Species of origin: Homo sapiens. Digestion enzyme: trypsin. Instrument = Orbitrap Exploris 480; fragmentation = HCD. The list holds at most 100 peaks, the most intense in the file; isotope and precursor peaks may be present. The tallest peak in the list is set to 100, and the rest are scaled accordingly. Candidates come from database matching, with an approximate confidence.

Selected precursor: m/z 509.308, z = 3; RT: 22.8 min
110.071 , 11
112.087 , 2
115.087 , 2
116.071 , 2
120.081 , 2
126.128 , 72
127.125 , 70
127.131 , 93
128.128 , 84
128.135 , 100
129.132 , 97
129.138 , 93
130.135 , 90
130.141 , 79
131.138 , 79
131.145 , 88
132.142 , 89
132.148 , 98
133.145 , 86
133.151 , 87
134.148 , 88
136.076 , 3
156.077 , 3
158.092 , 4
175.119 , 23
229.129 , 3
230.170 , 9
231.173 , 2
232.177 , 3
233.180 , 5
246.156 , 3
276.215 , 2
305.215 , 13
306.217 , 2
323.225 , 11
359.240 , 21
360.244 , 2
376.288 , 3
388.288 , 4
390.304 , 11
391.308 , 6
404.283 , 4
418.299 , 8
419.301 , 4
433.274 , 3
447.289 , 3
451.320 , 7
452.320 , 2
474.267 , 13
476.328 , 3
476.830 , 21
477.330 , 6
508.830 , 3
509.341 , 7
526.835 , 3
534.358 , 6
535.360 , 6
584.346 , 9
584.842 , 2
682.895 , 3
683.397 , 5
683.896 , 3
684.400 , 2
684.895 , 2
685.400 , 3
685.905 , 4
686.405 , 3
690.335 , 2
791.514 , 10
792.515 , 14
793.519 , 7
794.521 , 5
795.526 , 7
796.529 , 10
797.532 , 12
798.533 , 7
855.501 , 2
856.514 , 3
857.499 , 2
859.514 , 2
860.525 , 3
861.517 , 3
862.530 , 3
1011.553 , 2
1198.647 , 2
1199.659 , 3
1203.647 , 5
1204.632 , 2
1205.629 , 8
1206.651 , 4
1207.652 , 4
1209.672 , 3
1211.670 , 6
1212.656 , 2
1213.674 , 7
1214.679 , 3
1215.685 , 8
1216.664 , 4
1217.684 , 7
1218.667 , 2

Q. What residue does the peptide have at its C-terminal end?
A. The residue is arginine (R).

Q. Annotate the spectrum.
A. Imm-R-NH3 (112.087), reporter ion (126.128), reporter ion (127.125), reporter ion (127.131), reporter ion (128.128), reporter ion (128.135), reporter ion (129.132), reporter ion (129.138), reporter ion (130.135), reporter ion (130.141), reporter ion (131.138), reporter ion (131.145), reporter ion (132.142), reporter ion (132.148), reporter ion (133.145), reporter ion (133.151), reporter ion (134.148), y1-NH3+ (158.092), y1+ (175.119), y2-NH3+ (229.129), y2+ (246.156), whole tag (305.215), whole tag isotope (306.217), y3+ (359.240), y3+ isotope (360.244), a1+ (376.288), b1+ (404.283), y4+ (474.267), b4++ (526.835), b5++ (584.346), y6+ (690.335)

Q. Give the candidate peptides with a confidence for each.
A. [+304.2071]-VK[+304.2071]TDDIAR (very high)

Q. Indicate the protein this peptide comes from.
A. Protein FAM98B (FAM98B, Q52LJ0), residues 244 to 251.

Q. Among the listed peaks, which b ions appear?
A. b1, b4 and b5.

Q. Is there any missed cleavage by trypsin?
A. Missed cleavages: 1; C-terminal to K2.

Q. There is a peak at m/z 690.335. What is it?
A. What appears at m/z 690.335 is y6+, namely the last 6 residues (TDDIAR), charge 1+.